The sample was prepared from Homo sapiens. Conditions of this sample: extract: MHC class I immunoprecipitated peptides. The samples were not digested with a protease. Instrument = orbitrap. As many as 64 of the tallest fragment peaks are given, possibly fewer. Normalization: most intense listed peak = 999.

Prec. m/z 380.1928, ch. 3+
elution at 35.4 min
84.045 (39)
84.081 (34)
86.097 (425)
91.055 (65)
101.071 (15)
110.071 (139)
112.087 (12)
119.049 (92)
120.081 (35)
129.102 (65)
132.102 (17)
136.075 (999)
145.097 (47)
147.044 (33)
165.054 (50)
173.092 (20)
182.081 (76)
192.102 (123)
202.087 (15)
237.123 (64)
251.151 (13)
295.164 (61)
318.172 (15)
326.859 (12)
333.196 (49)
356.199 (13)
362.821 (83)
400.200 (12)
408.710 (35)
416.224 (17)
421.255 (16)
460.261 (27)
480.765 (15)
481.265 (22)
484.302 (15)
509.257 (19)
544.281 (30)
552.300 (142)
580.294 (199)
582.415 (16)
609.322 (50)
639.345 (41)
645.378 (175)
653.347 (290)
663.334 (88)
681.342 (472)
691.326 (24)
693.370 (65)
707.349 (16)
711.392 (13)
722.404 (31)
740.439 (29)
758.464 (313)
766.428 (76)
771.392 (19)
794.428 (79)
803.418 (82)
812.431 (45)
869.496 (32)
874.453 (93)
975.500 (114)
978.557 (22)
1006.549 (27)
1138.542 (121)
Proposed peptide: YTASRQHLY 0.99
Formula: C51H75N15O15
Share of listed intensity explained: 40%
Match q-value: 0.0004
Protein: Succinate--CoA ligase [ADP/GDP-forming] subunit alpha, mitochondrial (SUCLG1, P53597)
Species: Homo sapiens
Neutral mass: 1137.557 Da
Stretches of unproven order: S4-Q6
Ions assigned: 84.045 (imm(Q-NH3)) | 86.097 (imm(L/I)) | 101.071 (imm(Q)) | 110.071 (imm(H)) | 112.087 (imm(R-NH3)) | 136.075 (imm(Y)) | 182.081 (y1+) | 237.123 (a2+) | 295.164 (y2+) | 416.224 (TASR internal) | 509.257 (SRQH internal) | 707.349 (b6+) | 803.418 (y6+) | 874.453 (y7+) | 975.500 (y8+)